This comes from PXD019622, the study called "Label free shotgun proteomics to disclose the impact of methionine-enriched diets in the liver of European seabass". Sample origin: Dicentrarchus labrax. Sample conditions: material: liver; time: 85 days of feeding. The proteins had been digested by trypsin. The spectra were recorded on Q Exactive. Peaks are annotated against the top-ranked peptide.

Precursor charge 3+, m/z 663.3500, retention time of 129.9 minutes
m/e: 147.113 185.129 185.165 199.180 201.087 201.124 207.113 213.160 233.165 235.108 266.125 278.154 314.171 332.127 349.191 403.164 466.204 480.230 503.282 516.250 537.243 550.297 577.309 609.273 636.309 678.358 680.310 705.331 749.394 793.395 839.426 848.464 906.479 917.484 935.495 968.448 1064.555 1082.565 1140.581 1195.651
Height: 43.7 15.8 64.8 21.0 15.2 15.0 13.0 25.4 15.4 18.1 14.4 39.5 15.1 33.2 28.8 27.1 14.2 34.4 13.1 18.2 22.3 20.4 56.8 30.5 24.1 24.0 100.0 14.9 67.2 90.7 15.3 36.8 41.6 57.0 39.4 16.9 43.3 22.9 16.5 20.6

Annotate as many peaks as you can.
mz,ion
147.113,y1 +K
278.154,y2 +M
349.191,y3 +A
480.230,y4 +M
609.273,y5 +E
680.310,y6 +A
793.395,y7 +L
906.479,y8 +L
1140.581,y10 +SF
213.160,b2 +VI
550.297,b5 +AEH
678.358,b6 +Q
749.394,b7 +A
848.464,b8 +V
935.495,b9 +S
1082.565,b10 +F
1195.651,b11 +L
917.484,b9-H2O
1064.555,b10-H2O
185.165,a2
185.129,int(IA)
201.087,int(AE)
207.113,int(SF-CO)
235.108,int(SF)
266.125,int(HQ)
314.171,int(IAE)
332.127,int(AEM)
403.164,int(AEMA)
466.204,int(AEHQ)

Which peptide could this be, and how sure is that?
- VIAEHQAVSFLLAEMAMK (prob. 0.99)

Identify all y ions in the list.
y1, y2, y3, y4, y5, y6, y7, y8 and y10.